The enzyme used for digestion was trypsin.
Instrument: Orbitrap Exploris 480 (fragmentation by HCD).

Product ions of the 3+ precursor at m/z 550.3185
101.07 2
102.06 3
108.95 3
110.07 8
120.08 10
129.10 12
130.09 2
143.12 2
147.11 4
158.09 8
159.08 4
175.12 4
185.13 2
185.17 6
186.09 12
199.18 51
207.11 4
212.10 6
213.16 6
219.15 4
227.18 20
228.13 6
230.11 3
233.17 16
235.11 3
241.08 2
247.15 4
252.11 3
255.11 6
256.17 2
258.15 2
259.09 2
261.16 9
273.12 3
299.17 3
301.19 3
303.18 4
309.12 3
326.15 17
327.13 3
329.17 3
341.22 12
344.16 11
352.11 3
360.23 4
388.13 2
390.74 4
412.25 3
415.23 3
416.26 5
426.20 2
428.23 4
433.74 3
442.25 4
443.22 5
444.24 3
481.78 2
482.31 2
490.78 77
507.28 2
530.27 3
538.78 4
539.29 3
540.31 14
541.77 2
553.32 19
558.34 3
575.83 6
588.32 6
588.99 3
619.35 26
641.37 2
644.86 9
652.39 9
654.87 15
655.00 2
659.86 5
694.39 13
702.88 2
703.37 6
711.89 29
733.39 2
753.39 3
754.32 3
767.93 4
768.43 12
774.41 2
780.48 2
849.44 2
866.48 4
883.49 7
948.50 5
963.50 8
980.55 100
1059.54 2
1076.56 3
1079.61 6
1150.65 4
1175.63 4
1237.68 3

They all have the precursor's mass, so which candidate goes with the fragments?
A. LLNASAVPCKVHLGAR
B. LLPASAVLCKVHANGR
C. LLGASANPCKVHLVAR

Answer: A (LLNASAVPCKVHLGAR). Count of matched b and y ions: 23 for A, 5 for B and 4 for C.

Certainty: 0.99
Interpreted peaks:
* 110.07 = imm H
* 158.09 = y1-NH3
* 159.08 = internal AS
* 175.12 = y1
* 186.09 = internal NA
* 199.18 = a2
* 212.10 = internal ASA-H2O
* 227.18 = b2
* 228.13 = internal LN
* 230.11 = internal ASA
* 255.11 = internal NAS-H2O
* 258.15 = internal SAV
* 273.12 = internal NAS
* 299.17 = internal LNA
* 303.18 = y3
* 341.22 = b3
* 344.16 = internal NASA
* 390.74 = y7²⁺
* 412.25 = b4
* 416.26 = y4
* 428.23 = internal VPCK
* 433.74 = y8-NH3²⁺
* 442.25 = y8²⁺
* 490.78 = y9²⁺
* 540.31 = y10²⁺
* 553.32 = y5
* 575.83 = y11²⁺
* 619.35 = y12²⁺
* 652.39 = y6
* 654.87 = y13²⁺
* 702.88 = y14-H2O²⁺
* 703.37 = y14-NH3²⁺
* 711.89 = y14²⁺
* 768.43 = y15²⁺
* 780.48 = y7
* 866.48 = y8-NH3
* 883.49 = y8
* 980.55 = y9
* 1079.61 = y10
* 1150.65 = y11
* 1237.68 = y12